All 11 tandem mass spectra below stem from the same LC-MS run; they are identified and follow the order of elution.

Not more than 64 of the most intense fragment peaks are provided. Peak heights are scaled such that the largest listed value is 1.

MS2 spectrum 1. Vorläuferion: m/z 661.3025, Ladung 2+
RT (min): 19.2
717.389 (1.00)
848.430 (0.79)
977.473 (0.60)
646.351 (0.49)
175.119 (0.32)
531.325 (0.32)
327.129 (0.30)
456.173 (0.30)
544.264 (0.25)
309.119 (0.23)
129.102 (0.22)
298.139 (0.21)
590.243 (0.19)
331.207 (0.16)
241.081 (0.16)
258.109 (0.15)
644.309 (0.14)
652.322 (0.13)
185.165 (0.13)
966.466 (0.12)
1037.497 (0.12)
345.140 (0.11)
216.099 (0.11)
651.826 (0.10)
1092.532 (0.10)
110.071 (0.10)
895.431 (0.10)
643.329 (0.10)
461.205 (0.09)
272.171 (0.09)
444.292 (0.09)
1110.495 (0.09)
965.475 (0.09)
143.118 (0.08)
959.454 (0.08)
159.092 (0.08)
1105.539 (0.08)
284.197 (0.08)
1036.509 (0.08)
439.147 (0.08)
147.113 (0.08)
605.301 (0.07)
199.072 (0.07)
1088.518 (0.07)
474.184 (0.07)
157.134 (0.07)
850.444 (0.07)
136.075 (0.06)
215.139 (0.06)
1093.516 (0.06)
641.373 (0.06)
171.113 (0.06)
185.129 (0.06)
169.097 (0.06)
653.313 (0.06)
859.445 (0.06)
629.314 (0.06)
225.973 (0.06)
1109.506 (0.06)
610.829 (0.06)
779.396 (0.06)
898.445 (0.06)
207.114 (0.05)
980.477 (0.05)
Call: ESQEMADSLGVR 0.90
Precursor error: -5.7 ppm; Share of listed intensity explained: 57%; Bonds covered: 9 of 11
Matched peaks: 143.118 = internal LG-CO, 171.113 = internal LG, 175.119 = y1, 199.072 = b2-H2O, 216.099 = internal SQ, 258.109 = internal QE, 327.129 = b3-H2O, 331.207 = y3, 345.140 = b3, 444.292 = y4, 456.173 = b4-H2O, 474.184 = b4, 531.325 = y5, 544.264 = y10-H2O²⁺, 646.351 = y6, 717.389 = y7, 848.430 = y8, 959.454 = y9-H2O, 977.473 = y9, 1105.539 = y10

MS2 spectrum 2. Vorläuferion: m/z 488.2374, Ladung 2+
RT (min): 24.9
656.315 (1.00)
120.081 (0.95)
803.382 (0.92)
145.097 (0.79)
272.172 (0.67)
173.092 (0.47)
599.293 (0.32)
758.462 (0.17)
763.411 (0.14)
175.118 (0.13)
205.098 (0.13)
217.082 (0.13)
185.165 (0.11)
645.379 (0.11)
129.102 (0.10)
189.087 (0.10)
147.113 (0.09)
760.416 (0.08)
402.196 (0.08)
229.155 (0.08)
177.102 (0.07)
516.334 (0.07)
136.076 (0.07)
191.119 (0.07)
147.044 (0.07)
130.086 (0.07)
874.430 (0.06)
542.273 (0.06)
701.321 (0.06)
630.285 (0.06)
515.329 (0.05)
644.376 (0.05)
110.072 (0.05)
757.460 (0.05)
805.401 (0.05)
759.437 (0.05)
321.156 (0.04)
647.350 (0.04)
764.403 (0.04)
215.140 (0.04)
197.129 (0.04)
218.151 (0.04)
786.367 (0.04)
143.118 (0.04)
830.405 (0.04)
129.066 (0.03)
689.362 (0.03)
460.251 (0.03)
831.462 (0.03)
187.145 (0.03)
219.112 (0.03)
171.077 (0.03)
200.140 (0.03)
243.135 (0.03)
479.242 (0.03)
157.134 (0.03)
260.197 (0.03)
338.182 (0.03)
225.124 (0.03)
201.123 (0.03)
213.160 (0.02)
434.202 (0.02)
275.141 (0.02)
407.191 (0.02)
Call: TAFGGGFYR 0.99
Precursor error: -0.8 ppm; Share of listed intensity explained: 62%; Bonds covered: 7 of 8
Matched peaks: 120.081 = immonium F, 136.076 = immonium Y, 145.097 = a2, 173.092 = b2, 175.118 = y1, 177.102 = internal FG-CO, 191.119 = internal AF-CO, 205.098 = internal FG, 219.112 = internal AF, 321.156 = y2-NH3, 338.182 = y2, 402.196 = y7²⁺, 434.202 = b5, 542.273 = y4, 599.293 = y5, 656.315 = y6, 803.382 = y7, 874.430 = y8

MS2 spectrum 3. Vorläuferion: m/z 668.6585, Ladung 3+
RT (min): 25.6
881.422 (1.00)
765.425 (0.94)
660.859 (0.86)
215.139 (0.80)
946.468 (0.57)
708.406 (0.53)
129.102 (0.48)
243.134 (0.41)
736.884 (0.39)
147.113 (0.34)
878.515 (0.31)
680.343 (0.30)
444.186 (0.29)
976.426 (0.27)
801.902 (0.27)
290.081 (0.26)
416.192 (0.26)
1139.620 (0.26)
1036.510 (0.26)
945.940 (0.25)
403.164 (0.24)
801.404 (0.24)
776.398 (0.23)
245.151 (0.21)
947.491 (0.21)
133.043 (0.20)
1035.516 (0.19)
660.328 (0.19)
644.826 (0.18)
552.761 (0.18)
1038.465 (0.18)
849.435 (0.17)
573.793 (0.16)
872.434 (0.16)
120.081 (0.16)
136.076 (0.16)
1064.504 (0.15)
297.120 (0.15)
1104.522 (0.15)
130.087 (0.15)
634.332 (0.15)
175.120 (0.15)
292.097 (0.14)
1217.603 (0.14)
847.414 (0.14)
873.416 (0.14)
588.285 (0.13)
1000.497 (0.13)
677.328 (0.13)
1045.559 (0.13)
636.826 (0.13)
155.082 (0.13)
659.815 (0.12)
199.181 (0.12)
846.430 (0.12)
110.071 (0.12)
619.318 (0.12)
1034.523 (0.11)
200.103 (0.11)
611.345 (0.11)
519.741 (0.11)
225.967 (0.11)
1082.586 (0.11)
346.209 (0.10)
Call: LEC(cam)ELAALKEEQEDAQK 0.99
Precursor error: +1.0 ppm; Share of listed intensity explained: 39%; Bonds covered: 11 of 16
Matched peaks: 129.102 = y1-H2O, 130.087 = y1-NH3, 133.043 = immonium C(cam), 147.113 = y1, 215.139 = a2, 243.134 = b2, 346.209 = y3, 403.164 = b3, 552.761 = y9²⁺, 644.826 = y11²⁺, 680.343 = y12²⁺, 736.884 = y13²⁺, 801.404 = y14²⁺, 801.902 = y14²⁺+i, 881.422 = y15²⁺, 945.940 = y16²⁺, 976.426 = y8, 1104.522 = y9, 1217.603 = y10

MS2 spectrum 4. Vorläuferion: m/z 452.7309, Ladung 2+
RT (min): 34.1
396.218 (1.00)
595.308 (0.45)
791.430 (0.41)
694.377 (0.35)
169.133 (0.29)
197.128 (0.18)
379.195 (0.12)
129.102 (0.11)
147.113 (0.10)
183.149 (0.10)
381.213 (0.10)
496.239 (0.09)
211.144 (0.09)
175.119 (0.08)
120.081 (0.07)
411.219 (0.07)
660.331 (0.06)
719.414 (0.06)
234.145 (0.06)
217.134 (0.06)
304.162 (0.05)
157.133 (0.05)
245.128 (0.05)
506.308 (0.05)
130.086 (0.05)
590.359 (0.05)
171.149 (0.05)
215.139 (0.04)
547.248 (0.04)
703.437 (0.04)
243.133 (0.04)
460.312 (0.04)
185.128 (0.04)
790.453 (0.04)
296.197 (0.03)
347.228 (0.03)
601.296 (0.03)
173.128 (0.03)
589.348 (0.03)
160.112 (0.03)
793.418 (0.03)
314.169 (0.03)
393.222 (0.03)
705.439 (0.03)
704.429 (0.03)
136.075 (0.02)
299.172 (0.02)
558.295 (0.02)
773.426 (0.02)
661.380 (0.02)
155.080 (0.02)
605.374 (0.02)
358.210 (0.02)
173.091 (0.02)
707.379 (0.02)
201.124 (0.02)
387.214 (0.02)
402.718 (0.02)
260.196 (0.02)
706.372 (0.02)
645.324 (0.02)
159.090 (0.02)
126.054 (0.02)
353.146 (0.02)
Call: MIIDQER 0.90
Precursor error: -1.3 ppm; Share of listed intensity explained: 8%; Bonds covered: 5 of 6
Matched peaks: 175.119 = y1, 217.134 = a2, 245.128 = b2, 304.162 = y2, 358.210 = b3, 387.214 = y6²⁺, 547.248 = y4, 601.296 = b5, 660.331 = y5, 773.426 = y6
Likely co-fragmented peptide: IPVVDFSK (2+, m/z 452.76): 147.113 = y1, 211.144 = b2, 234.145 = y2, 381.213 = y3, 496.239 = y4, 595.308 = y5, 694.377 = y6, 791.430 = y7

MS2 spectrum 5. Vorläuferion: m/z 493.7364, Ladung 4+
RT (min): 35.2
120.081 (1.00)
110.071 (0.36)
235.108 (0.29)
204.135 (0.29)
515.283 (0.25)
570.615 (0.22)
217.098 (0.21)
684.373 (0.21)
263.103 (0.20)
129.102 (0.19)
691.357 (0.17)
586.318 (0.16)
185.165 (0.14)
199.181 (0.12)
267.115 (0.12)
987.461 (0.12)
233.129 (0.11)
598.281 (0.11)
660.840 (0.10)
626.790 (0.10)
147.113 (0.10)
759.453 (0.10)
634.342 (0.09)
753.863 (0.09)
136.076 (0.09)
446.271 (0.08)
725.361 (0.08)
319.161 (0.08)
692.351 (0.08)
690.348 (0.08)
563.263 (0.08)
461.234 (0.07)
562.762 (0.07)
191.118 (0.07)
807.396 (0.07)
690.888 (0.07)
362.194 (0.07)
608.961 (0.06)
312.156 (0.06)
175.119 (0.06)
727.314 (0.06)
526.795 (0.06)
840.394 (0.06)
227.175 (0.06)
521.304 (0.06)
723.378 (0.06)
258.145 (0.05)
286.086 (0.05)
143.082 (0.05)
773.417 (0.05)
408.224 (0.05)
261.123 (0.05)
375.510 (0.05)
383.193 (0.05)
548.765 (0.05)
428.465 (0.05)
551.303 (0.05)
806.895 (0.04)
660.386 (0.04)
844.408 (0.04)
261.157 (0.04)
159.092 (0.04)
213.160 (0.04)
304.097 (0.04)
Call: FDPYEHEALFHAPVDGK 0.99
Precursor error: +0.1 ppm; Share of listed intensity explained: 56%; Bonds covered: 11 of 16
Matched peaks: 110.071 = immonium H, 120.081 = immonium F, 129.102 = y1-H2O, 136.076 = immonium Y, 147.113 = y1, 204.135 = y2, 233.129 = internal PY-CO, 235.108 = a2, 258.145 = y5²⁺, 261.123 = internal PY, 263.103 = b2, 312.156 = internal PVD, 319.161 = y3, 362.194 = y7²⁺, 383.193 = internal APVD, 515.283 = y5, 570.615 = y15³⁺, 586.318 = y6, 608.961 = y16³⁺, 660.840 = y12²⁺, 723.378 = y7, 725.361 = y13²⁺, 806.895 = y14²⁺, 807.396 = y14²⁺+i

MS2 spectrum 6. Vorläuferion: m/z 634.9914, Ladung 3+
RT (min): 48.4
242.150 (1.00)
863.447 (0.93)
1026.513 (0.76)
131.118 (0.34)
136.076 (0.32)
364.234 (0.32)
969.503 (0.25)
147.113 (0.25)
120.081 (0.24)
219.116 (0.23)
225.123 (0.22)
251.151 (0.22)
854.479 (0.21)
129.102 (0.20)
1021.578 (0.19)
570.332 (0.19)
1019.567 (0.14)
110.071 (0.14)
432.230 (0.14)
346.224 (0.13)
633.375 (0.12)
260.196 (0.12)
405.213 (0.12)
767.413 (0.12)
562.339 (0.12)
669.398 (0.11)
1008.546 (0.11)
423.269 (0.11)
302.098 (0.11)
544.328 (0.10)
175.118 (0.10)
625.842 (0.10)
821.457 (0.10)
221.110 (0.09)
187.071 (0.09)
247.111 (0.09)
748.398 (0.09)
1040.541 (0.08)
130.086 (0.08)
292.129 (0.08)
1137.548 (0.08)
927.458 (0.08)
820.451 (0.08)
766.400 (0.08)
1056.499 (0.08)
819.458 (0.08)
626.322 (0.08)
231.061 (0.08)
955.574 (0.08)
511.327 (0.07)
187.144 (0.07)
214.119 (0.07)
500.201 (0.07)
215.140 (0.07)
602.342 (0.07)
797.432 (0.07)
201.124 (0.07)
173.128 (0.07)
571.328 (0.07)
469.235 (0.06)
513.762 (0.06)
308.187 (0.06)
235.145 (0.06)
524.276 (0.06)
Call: HLIPTADDADGQVFYLK 0.99
Precursor error: +0.0 ppm; Share of listed intensity explained: 35%; Bonds covered: 12 of 16
Matched peaks: 110.071 = immonium H, 120.081 = immonium F, 129.102 = y1-H2O, 130.086 = y1-NH3, 136.076 = immonium Y, 147.113 = y1, 251.151 = b2, 260.196 = y2, 302.098 = internal ADD, 308.187 = b6-H2O²⁺, 346.224 = b3-H2O, 364.234 = b3, 500.201 = internal PTADD, 544.328 = b5-H2O, 562.339 = b5, 570.332 = y4, 633.375 = b6, 669.398 = y5, 748.398 = b7, 854.479 = y7, 969.503 = y8, 1040.541 = y9, 1137.548 = y10-H2O
Likely co-fragmented peptide: LQYPLEEFTK (2+, m/z 634.33): 242.150 = b2, 405.213 = b3, 766.400 = y6, 863.447 = y7, 1026.513 = y8

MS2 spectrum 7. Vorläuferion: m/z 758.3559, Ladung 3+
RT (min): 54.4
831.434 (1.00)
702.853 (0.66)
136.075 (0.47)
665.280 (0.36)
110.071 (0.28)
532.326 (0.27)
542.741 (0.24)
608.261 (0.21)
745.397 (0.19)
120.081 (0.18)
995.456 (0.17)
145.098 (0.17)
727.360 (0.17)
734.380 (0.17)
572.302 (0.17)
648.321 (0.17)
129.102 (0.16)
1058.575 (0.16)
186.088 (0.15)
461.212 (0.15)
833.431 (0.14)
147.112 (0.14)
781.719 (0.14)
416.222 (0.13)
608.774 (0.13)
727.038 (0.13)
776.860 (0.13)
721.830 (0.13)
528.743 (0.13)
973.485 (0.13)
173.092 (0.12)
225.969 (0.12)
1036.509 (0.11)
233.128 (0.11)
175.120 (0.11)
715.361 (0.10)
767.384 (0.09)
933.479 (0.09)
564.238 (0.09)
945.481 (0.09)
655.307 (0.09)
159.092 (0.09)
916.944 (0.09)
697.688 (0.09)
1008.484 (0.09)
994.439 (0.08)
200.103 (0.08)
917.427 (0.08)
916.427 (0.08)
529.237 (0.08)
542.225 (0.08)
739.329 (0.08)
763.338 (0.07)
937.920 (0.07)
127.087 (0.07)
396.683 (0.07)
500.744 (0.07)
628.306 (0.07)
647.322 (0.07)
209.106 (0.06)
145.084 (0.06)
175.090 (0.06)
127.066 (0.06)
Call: AMMHAIHEYMNLPSDFPLR 0.90
Precursor error: -5.8 ppm; Share of listed intensity explained: 45%; Bonds covered: 12 of 18
Matched peaks: 110.071 = immonium H, 120.081 = immonium F, 136.075 = immonium Y, 175.090 = a2, 175.120 = y1, 209.106 = internal HA, 396.683 = b7²⁺, 416.222 = y7²⁺, 461.212 = b8²⁺, 532.326 = y4, 542.225 = b5, 542.741 = b9²⁺, 608.261 = b10²⁺, 647.322 = y16³⁺, 655.307 = b6, 665.280 = b11²⁺, 721.830 = b12²⁺, 734.380 = y6, 831.434 = y7, 1058.575 = y9

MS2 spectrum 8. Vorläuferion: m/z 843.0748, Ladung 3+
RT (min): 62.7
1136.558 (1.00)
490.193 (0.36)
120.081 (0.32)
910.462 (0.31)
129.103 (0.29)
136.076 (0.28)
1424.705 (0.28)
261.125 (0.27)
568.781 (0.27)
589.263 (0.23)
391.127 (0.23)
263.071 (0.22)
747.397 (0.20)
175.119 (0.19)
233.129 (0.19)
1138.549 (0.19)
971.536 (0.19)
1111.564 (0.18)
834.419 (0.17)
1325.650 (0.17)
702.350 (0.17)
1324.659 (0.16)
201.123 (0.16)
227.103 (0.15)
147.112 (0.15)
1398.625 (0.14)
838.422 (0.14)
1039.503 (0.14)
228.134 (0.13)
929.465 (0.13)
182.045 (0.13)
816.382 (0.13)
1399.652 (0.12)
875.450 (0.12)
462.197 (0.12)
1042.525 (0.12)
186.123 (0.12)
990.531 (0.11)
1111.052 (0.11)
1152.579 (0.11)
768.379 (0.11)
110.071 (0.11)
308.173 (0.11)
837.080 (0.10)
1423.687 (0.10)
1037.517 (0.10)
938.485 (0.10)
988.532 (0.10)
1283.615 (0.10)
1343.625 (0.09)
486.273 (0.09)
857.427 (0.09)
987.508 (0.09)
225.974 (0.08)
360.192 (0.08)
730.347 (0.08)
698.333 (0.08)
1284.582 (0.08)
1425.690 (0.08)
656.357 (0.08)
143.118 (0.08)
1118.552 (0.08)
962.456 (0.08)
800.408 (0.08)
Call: DM(ox)QVVIGGLSLDM(ox)PEYTEQTLR 0.99
Precursor error: +1.7 ppm; Share of listed intensity explained: 52%; Bonds covered: 14 of 21
Matched peaks: 136.076 = immonium Y, 175.119 = y1, 186.123 = y3-H2O²⁺, 201.123 = internal LS, 227.103 = internal PE, 228.134 = internal QV, 263.071 = b2, 391.127 = b3, 462.197 = a4, 490.193 = b4, 568.781 = y9²⁺, 589.263 = b5, 702.350 = b6, 747.397 = y6, 816.382 = b8, 837.080 = precursor-H2O³⁺, 910.462 = y7, 929.465 = b9, 1039.503 = y8, 1111.564 = b11-H2O, 1118.552 = y9-H2O, 1136.558 = y9, 1283.615 = y10, 1398.625 = y11, 1424.705 = b14-CH4SO

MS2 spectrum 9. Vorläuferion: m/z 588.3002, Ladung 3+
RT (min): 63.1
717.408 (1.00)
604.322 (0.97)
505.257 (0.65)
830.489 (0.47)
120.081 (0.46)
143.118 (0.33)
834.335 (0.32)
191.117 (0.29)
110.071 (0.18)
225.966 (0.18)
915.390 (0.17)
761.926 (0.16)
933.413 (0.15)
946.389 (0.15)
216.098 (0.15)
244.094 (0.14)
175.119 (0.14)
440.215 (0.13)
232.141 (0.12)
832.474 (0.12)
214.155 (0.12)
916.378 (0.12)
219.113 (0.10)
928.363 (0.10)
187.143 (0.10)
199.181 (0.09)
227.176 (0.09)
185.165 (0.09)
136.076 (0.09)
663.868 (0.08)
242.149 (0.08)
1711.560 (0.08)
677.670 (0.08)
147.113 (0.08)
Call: NETLTC(cam)DVLLVC(cam)IGR 0.99
Precursor error: +1.9 ppm; Share of listed intensity explained: 62%; Bonds covered: 8 of 14
Matched peaks: 175.119 = y1, 199.181 = internal LL-CO, 216.098 = a2, 227.176 = internal LL, 232.141 = y2, 244.094 = b2, 440.215 = b4-H2O, 505.257 = y4, 604.322 = y5, 717.408 = y6, 830.489 = y7, 834.335 = b7, 915.390 = b8-H2O, 916.378 = b8-NH3, 933.413 = b8

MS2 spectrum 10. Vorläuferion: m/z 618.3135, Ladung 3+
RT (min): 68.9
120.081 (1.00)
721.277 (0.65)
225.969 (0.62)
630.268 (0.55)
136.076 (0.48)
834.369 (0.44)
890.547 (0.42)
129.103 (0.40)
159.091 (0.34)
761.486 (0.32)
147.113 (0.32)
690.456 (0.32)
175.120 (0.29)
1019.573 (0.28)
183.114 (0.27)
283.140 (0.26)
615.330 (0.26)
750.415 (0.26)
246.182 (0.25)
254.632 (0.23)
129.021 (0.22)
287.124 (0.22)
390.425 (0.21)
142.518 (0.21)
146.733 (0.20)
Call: REMSGC(cam)LEEAFLAIVK 0.90
Precursor error: -2.0 ppm; Share of listed intensity explained: 49%; Bonds covered: 7 of 15
Matched peaks: 120.081 = immonium F, 129.103 = y1-H2O, 147.113 = y1, 246.182 = y2, 690.456 = y6, 721.277 = b6, 761.486 = y7, 834.369 = b7, 890.547 = y8, 1019.573 = y9

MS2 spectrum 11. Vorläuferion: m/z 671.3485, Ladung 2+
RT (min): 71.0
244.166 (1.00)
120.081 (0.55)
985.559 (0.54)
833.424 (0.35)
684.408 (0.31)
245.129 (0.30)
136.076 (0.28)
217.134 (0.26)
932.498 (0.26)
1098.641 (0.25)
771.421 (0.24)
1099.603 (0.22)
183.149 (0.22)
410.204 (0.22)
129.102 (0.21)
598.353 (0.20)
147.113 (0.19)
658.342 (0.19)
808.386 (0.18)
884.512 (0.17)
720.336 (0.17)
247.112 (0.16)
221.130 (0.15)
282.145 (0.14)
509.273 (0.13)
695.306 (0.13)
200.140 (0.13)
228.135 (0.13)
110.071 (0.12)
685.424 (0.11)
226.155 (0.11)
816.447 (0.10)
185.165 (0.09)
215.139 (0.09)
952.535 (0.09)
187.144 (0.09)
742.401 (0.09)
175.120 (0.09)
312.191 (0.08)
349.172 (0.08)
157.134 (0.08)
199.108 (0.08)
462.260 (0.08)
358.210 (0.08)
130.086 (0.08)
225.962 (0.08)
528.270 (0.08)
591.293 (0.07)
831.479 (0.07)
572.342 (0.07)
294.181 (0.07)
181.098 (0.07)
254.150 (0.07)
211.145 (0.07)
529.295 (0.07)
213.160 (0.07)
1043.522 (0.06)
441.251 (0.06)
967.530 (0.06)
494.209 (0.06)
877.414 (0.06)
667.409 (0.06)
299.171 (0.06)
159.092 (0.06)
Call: (pyro)-QAVQVLEELSDK 0.99
Precursor error: +0.1 ppm; Share of listed intensity explained: 21%; Bonds covered: 8 of 11
Matched peaks: 129.102 = y1-H2O, 130.086 = y1-NH3, 147.113 = y1, 254.150 = a3, 282.145 = b3, 349.172 = y3, 410.204 = b4, 462.260 = y4, 509.273 = b5, 591.293 = y5, 720.336 = y6, 833.424 = y7, 932.498 = y8, 1043.522 = y9-NH3
Likely co-fragmented peptide: FPITLLEGIDPK (2+, m/z 671.88): 244.166 = y2, 245.129 = b2, 529.295 = y5, 572.342 = b5, 658.342 = y6, 685.424 = b6, 771.421 = y7, 884.512 = y8, 985.559 = y9, 1098.641 = y10, 1099.603 = b10

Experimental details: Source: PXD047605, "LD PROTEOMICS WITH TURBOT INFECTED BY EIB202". Organism of origin: Scophthalmus maximus. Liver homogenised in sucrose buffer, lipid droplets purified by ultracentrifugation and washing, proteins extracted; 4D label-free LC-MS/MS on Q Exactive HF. Experimental condition: material: liver lipid droplets; time: 48 hours post-injection; treatment: PBS injection (control). The proteins were cleaved with trypsin. Run on Q Exactive HF, fragmented with HCD.